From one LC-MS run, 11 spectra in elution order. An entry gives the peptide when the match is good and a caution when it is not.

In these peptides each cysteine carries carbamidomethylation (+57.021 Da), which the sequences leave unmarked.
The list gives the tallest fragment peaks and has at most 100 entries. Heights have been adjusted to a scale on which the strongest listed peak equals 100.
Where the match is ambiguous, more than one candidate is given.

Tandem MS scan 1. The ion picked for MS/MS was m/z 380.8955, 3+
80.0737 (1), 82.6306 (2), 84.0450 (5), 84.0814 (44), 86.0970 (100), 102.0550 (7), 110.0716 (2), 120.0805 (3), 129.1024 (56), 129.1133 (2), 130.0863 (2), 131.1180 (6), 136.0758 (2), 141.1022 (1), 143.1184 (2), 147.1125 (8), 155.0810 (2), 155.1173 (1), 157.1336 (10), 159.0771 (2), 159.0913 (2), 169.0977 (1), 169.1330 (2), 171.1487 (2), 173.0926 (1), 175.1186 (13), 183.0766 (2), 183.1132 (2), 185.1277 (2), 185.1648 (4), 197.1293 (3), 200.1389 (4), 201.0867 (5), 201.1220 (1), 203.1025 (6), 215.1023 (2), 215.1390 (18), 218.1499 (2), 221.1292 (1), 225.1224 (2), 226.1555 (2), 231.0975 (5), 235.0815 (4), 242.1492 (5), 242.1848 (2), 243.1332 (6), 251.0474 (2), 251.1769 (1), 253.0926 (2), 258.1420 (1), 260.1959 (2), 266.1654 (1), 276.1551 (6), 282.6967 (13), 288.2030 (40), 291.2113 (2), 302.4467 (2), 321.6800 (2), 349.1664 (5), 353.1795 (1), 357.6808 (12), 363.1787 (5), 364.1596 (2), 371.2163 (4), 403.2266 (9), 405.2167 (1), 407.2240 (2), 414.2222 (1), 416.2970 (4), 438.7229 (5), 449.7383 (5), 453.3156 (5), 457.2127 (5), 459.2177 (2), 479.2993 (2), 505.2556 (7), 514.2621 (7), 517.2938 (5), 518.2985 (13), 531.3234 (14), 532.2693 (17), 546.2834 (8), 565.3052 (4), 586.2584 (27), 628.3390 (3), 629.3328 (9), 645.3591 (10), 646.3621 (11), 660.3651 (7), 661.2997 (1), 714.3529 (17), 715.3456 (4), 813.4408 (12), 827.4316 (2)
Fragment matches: y1 +R (175.1186); y2 +L (288.2030); y3 +D (403.2266); y4 +E (532.2693); y5 +L (645.3591); y7 +PA (813.4408); y7^2 (407.2240); b2 +KA (200.1389); y4-H2O (514.2621); y5-NH3 (628.3390); b2-NH3 (183.1132); b5-NH3 (479.2993); immonium E-H2O (84.0450); immonium K-NH3 (84.0814); immonium L/I (86.0970); immonium E (102.0550); immonium R (129.1133)
First choice: KAKPALEDLR (0.99)
Precursor error: -1.4 ppm
From protein: Apolipoprotein A-I (APOA1, P02647)
Residues: 230-239
Species: Homo sapiens
Cleavage: one end was not made by the enzyme

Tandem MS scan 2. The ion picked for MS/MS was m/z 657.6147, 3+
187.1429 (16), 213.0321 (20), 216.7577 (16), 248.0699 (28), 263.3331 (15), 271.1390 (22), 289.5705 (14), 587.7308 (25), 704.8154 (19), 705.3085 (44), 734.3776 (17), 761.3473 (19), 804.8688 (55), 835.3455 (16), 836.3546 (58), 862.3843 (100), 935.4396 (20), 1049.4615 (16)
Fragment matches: y7 (734.3776); y12^2 (704.8154); y13^2 +L (761.3473); y14^2 +S (804.8688); y15^2 +D (862.3843); b2 +SC (248.0699)
First choice: SCDSLNN[+0.9840]RCEGSSVQTR (0.60); alternatively SCDSLN[+0.9840]NRCEGSSVQTR (0.25)
The site of the modification is ambiguous.
From protein: Thrombospondin-1 (THBS1, P07996)
Residues: 405-421
Species: Homo sapiens

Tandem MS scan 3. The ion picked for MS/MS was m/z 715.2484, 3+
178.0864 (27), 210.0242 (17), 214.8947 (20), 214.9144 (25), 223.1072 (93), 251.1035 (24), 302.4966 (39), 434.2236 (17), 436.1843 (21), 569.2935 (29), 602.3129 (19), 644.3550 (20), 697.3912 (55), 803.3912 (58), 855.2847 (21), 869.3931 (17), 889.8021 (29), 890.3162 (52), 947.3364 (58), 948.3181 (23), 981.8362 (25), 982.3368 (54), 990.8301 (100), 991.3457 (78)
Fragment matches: y3 +CEK (436.1843); y7 (869.3931); y15^2 (889.8021); y16^2 +D (947.3364); y17^2 +S (990.8301); b2 +YS (251.1035); y17-H2O^2 (981.8362); y17-NH3^2 (982.3368); a2 (223.1072)
First choice: YSDASDCHGEDSQAFCEK with a calcium ion in place of two protons (+37.947 Da) (unlocalised) (0.40)

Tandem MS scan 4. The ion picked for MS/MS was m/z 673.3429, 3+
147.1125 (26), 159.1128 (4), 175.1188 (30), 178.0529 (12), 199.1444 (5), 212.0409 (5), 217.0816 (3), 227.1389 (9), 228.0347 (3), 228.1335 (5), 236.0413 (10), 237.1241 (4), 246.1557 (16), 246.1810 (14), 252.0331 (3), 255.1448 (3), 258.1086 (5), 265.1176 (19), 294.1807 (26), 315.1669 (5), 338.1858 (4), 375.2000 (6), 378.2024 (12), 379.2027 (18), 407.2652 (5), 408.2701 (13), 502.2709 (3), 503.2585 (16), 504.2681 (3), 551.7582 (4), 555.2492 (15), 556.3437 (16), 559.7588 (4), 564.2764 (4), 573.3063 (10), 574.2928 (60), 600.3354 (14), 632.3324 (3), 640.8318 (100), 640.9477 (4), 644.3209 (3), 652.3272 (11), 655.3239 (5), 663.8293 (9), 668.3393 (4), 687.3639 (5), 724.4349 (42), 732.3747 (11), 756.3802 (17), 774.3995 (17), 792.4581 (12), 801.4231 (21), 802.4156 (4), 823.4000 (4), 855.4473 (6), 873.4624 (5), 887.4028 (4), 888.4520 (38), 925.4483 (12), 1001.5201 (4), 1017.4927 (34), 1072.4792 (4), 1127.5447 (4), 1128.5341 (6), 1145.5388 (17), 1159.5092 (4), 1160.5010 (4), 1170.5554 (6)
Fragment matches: y1 +R (175.1188); y2 +A (246.1557); y3 +Q[+0.9840] (375.2000); y4 +Q (503.2585); y5 +A (574.2928); y7 +QV (801.4231); y8 +S (888.4520); y9 +E (1017.4927); y10 +Q (1145.5388); b6 (600.3354); b7 +S (687.3639); b8 +S (774.3995); b9 +V (873.4624); b10 +Q (1001.5201); y10-H2O (1127.5447); y10-NH3 (1128.5341); y10-H2O^2 (564.2764); b8-H2O (756.3802); b9-H2O (855.4473); int AKD (315.1669)
First choice: TAKDALSSVQESQVAQQ[+0.9840]AR (0.95)
Precursor error: -0.4 ppm
From protein: Apolipoprotein C-III (APOC3, P02656)
Residues: 42-60
Species: Homo sapiens

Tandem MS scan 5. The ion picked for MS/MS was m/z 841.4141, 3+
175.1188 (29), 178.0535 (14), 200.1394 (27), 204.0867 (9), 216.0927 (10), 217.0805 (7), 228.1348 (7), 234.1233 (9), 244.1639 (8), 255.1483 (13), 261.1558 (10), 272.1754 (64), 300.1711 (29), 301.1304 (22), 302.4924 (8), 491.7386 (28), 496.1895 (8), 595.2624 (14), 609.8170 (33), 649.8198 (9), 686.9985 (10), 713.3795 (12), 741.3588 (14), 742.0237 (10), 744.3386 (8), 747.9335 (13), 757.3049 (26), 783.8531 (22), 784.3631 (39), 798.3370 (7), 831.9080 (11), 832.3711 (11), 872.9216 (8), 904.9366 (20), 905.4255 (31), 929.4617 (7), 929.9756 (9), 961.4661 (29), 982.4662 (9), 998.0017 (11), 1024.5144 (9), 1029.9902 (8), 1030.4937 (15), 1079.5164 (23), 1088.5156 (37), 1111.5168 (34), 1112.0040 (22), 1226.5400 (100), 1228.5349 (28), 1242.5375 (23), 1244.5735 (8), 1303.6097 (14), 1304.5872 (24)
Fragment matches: y10^2 (609.8170); y16^2 (904.9366); y17^2 +L (961.4661); y18^2 +H (1029.9902); y18^3 (686.9985); y19^2 +Y (1111.5168); y19^3 (741.3588); b2 +WI (300.1711); b5 +YHL (713.3795); b11 (1303.6097); y9-NH3 (1088.5156); y16-CH4SO^2 (872.9216); y18-CH4SO^2 (998.0017); b8-H2O (982.4662); b8-H2O^2 (491.7386); a2 (272.1754); y18^2 isotope (1030.4937)
First choice: WIYHLTEGSTDLRTEGRPDM[+15.9949]K with an M+1 precursor (0.75)

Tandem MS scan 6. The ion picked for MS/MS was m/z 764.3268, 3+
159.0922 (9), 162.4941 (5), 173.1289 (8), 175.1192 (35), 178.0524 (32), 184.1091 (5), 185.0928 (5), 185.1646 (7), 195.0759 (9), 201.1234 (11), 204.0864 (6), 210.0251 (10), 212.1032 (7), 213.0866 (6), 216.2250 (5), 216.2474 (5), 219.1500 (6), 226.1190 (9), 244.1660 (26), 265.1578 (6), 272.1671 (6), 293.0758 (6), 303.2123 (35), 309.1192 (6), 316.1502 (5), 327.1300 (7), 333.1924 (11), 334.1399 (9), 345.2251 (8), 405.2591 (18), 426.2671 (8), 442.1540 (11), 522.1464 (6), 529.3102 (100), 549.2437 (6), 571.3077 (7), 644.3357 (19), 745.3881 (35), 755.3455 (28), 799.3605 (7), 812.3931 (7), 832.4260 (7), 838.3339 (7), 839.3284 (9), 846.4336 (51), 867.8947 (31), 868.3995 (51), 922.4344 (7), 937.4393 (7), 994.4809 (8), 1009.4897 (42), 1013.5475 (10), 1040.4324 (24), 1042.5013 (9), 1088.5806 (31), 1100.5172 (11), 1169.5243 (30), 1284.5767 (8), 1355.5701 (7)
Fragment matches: y1 +R (175.1192); y2 +K (303.2123); y4 +PE (529.3102); y4^2 (265.1578); y5 +D (644.3357); y6 +T (745.3881); y7 +T (846.4336); y8 +Y (1009.4897); y9 +C (1169.5243); y12^2 +GPW (755.3455); y14^2 +PQ (867.8947); y17^2 +DN[+0.9840]D (1040.4324); b2 +NP (212.1032); b3 +D (327.1300); b4 +N[+0.9840] (442.1540); b8 (839.3284); b2-NH3 (195.0759); b3-H2O (309.1192); a2 (184.1091); int PD-CO (185.0928); int PD (213.0866); int PQ (226.1190); immonium W (159.0922); y14^2 isotope (868.3995)
First choice: NPDN[+0.9840]DPQGPWCYTTDPEKR (0.65); alternatively NPDNDPQ[+0.9840]GPWCYTTDPEKR (0.30)
The site of the modification is ambiguous.
From protein: Plasminogen (PLG, P00747)
Residues: 154-172
Species: Homo sapiens

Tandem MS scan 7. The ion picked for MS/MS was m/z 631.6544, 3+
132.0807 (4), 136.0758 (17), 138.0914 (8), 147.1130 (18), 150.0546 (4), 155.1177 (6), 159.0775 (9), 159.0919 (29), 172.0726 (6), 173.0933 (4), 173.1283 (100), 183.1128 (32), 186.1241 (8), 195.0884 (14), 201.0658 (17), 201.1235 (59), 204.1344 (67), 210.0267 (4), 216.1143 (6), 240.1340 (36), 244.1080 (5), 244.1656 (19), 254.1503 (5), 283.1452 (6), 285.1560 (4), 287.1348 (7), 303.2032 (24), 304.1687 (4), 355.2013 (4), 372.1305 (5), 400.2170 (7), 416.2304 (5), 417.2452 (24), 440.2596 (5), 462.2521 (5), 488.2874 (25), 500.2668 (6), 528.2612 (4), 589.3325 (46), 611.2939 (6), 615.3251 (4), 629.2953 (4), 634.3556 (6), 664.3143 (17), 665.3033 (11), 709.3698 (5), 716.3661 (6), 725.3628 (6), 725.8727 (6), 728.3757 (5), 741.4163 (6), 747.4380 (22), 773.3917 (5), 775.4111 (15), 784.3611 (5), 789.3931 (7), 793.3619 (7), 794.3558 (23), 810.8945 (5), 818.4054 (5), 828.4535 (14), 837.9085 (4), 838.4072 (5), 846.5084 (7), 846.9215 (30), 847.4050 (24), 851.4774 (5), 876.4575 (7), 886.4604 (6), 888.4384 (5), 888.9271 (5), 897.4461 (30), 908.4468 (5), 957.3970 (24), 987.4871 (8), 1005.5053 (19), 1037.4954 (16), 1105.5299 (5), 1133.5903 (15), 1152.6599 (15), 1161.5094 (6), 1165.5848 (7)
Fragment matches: y1 +K (147.1130); y2 +G (204.1344); y3 +V (303.2032); y4 +N (417.2452); y5 +A (488.2874); y6 +T (589.3325); y7 +W (775.4111); y8 +T (876.4575); y9 +E (1005.5053); y10 +K (1133.5903); y13^2 +GNL (709.3698); y14^2 +W[+31.9898] (818.4054); y15^2 +G (846.9215); y16^2 +T (897.4461); b2 +VT (201.1235); y2-H2O (186.1241); y4-NH3 (400.2170); y9-H2O (987.4871); y11-NH3^2 (615.3251); y15-H2O^2 (837.9085); y15-NH3^2 (838.4072); y16-H2O^2 (888.4384); y16-NH3^2 (888.9271); b2-H2O (183.1128); b3-H2O (240.1340); a2 (173.1283); int TG (159.0775); int GN (172.0726); int TA (173.0933); int GNL (285.1560); int TAN (287.1348); immonium W (159.0919)
First choice: VTGW[+31.9898]GNLKETWTANVGK (0.80)

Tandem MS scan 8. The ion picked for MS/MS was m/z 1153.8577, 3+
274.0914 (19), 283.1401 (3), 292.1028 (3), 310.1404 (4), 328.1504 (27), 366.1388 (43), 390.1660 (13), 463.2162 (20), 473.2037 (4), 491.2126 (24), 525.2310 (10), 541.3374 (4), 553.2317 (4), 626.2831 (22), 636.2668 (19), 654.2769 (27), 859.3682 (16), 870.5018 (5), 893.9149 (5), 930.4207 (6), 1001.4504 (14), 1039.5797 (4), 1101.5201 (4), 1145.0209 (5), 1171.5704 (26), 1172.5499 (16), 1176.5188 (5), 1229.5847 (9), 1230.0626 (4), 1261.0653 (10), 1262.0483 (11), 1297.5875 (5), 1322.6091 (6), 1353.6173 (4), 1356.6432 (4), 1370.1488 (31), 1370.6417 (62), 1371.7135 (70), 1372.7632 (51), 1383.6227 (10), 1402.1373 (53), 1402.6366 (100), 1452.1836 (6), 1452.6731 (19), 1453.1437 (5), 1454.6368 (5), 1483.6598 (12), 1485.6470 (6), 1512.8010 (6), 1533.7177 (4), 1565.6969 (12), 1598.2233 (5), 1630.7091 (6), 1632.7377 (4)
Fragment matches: y6 (859.3682); y7 +A (930.4207); y8 +A (1001.4504); y10 +AV (1171.5704); y12 +PD (1383.6227); y21^2 (1261.0653); y23^2 +NA (1353.6173); y24^2 +P (1402.1373); y25^2 +Y (1483.6598); b3 +TPE (328.1504); b4 +Y (491.2126); b5 +Y (654.2769); y24-CH4SO^2 (1370.1488); b3-H2O (310.1404); b4-H2O (473.2037); b5-H2O (636.2668); b28-H2O^2 (1632.7377); a4 (463.2162); a5 (626.2831); int PNA (283.1401); int PEY (390.1660); int PEYY (553.2317); y24-CH4SO^2 isotope (1370.6417); y24^2 isotope (1402.6366)
First choice: TPEYYPNAGLIM[+15.9949]NYCRNPDAVAAPYCYTR with an M+3 precursor (0.90)
From protein: Apolipoprotein(a) (LPA, P08519)
Species: Homo sapiens

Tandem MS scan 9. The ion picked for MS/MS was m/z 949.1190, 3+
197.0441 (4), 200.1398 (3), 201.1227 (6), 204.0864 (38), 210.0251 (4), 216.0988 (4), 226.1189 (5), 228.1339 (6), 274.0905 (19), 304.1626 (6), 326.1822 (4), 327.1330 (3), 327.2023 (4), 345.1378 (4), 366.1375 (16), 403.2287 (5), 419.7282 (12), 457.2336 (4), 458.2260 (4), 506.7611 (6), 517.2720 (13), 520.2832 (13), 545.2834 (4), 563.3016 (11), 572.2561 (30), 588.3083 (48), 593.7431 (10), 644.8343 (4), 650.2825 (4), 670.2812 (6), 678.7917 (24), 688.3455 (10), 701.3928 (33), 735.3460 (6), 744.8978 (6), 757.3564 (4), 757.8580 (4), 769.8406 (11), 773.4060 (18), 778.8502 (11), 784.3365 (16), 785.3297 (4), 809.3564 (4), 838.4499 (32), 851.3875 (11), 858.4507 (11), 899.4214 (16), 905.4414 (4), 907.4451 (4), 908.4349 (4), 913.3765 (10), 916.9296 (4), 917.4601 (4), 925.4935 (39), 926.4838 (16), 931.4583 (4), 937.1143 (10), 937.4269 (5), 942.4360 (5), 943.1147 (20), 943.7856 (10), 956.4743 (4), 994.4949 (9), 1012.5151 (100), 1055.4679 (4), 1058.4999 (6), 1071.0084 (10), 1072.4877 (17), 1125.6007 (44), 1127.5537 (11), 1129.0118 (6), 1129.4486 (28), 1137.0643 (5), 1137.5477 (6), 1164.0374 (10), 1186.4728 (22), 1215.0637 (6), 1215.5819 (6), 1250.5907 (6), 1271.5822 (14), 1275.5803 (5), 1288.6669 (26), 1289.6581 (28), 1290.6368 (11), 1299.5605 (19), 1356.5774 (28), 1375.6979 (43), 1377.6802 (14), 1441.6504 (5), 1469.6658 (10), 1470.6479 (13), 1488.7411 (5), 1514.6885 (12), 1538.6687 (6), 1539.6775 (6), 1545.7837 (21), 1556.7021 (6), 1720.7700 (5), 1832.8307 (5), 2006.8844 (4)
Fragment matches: y2 +ER (304.1626); y3 +V (403.2287); y4 +N (517.2720); y5 +A (588.3083); y6 +I (701.3928); y7 +H (838.4499); y7^2 (419.7282); y8 +S (925.4935); y9 +S (1012.5151); y9^2 (506.7611); y10 +L (1125.6007); y10^2 (563.3016); y11 +Y (1288.6669); y11^2 (644.8343); y12 +S (1375.6979); y12^2 (688.3455); y13^2 +L (744.8978); y14 +G (1545.7837); y14^2 (773.4060); y16^2 +GL (858.4507); y21^2 (1137.0643); b3 +NWR (457.2336); b4 +D (572.2561); b6 +PD (784.3365); b7 +Q[+0.9840] (913.3765); b9 +TD (1129.4486); b10 +G (1186.4728); b10^2 (593.7431); b11 +L (1299.5605); b11^2 (650.2825); b12 +G (1356.5774); b12^2 (678.7917); b13 +L (1469.6658); b13^2 (735.3460); b14 +S (1556.7021); b14^2 (778.8502); b16 +YL (1832.8307); b16^2 (916.9296); b18 +SS (2006.8844); b19^2 +H (1072.4877); b20^2 +I (1129.0118); y9-H2O (994.4949); y17-NH3^2 (907.4451); b12-NH3^2 (670.2812); b14-H2O (1538.6687); b14-NH3 (1539.6775); b14-H2O^2 (769.8406); b15-H2O^2 (851.3875); precursor-NH3^3 (943.1147); int LS (201.1227); int GLG (228.1339)
First choice: NWRDPDQ[+0.9840]TDGLGLSYLSSHIANVER with an M+1 precursor (0.90)
From protein: Gelsolin (GSN, P06396)
Residues: 395-419
Species: Homo sapiens

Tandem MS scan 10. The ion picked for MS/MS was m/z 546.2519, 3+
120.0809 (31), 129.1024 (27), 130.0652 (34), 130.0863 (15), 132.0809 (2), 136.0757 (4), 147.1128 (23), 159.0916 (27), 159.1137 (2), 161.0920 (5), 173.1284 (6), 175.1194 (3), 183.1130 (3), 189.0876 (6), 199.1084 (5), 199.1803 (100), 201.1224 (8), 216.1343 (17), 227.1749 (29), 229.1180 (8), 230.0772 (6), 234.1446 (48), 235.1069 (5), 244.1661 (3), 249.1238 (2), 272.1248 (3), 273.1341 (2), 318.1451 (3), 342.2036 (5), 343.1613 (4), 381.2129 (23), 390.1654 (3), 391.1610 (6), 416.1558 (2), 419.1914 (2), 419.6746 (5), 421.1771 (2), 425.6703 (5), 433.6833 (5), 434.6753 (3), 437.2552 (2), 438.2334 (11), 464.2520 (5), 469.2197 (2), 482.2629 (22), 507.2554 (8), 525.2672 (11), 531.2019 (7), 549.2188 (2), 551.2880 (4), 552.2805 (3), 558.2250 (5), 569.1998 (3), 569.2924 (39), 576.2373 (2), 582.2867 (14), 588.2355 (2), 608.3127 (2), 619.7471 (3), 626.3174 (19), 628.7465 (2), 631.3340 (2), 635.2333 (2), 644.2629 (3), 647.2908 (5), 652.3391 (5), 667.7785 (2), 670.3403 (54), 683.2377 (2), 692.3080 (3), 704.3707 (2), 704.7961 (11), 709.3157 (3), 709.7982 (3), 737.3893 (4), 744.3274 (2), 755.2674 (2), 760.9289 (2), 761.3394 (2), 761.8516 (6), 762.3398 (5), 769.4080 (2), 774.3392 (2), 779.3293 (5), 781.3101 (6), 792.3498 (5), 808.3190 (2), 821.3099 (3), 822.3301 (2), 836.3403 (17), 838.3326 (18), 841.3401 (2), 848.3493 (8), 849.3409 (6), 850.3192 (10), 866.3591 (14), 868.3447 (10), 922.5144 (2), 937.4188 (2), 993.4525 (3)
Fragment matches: y1 +K (147.1128); y2 +S (234.1446); y3 +F (381.2129); y4 +T (482.2629); y5 +S (569.2924); y6 +T (670.3403); y7 +V (769.4080); y13^2 (762.3398); b2 +LL (227.1749); b3 +D (342.2036); b6 +NWD[+23.9581] (781.3101); b7 +S (868.3447); y1-H2O (129.1024); y1-NH3 (130.0863); y2-H2O (216.1343); y4-H2O (464.2520); y5-H2O (551.2880); b4-H2O (438.2334); a2 (199.1803); int TS-CO (161.0920); int VT-CO (173.1284); int VT-H2O (183.1130); int TS (189.0876); int VT (201.1224); int LD (229.1180); int DN (230.0772); int FS (235.1069); int TF (249.1238); int LDN (343.1613); int DNW (416.1558); immonium F (120.0809); immonium W (159.0916)
First choice: LLDNWDSVTSTFSK and an aluminium ion in place of three protons (+23.958 Da), position not fixed by the fragments (0.90)
From protein: Apolipoprotein A-I (APOA1, P02647)
Residues: 70-83
Species: Homo sapiens

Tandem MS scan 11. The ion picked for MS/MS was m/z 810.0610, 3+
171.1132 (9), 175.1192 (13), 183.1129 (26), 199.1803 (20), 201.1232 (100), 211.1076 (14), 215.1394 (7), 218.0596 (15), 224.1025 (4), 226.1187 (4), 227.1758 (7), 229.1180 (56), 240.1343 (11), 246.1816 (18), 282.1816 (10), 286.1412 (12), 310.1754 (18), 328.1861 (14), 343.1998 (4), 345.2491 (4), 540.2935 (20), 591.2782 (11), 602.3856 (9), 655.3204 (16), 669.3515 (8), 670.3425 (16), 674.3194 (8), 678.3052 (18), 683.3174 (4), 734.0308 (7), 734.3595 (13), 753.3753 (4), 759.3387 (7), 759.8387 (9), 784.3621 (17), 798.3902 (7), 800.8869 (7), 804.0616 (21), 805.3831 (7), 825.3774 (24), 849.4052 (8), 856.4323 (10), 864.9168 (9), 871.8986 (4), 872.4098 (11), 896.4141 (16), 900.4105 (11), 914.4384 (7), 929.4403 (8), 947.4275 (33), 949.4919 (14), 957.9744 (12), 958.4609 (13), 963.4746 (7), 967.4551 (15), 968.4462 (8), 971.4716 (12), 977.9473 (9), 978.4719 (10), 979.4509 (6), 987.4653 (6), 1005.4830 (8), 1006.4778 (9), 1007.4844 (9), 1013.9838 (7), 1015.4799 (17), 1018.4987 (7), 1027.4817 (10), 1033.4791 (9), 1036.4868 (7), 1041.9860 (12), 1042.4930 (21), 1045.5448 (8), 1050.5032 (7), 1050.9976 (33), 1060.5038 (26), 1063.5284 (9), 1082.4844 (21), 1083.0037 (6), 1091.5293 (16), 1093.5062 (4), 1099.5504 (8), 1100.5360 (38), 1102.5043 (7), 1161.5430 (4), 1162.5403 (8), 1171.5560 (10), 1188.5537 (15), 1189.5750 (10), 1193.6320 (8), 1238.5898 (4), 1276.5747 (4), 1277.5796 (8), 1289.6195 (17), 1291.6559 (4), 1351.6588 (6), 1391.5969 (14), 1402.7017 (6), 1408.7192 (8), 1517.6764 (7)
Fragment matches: y2 +VK (246.1816); y3 +V (345.2491); y6 +GSL (602.3856); y15^2 (864.9168); y17^2 +SV (957.9744); y18^2 +D (1015.4799); y19^2 +A (1050.9976); y20^2 +V (1100.5360); b2 +EV (229.1180); b3 +V (328.1861); b12^2 (683.3174); y10-H2O (1045.5448); y18-H2O^2 (1006.4778); y19-H2O^2 (1041.9860); y19-NH3^2 (1042.4930); y20-H2O^2 (1091.5293); b2-H2O (211.1076); b3-H2O (310.1754); b12-H2O^2 (674.3194); b20-H2O^2 (1083.0037); a2 (201.1232); precursor-H2O^3 (804.0616); int VAD (286.1412); int VKD (343.1998)
First choice: EVVADSVWVDVKDSCVGSLVVK plus a calcium ion in place of two protons (+37.947 Da), site not determined (0.90)
From protein: Complement C3 (C3, P01024)
Residues: 545-566
Species: Homo sapiens

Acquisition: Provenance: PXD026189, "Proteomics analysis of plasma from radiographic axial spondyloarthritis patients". In terms of species, the sample is from Homo sapiens. Plasma proteomics of biologic-naive axial spondyloarthritis patients before and during treatment with the TNF inhibitor adalimumab, sampled at baseline, day 3-5, week 2 and week 14. Patients were classified as responders or non-responders by ASAS20 at week 14 to find markers of treatment effect and response. Recorded for this sample: material: depleted plasma; treatment: adalimumab; clinical group: axial spondyloarthritis, non-responder. Enzyme used for proteolysis: trypsin. MS/MS acquired on Q Exactive HF.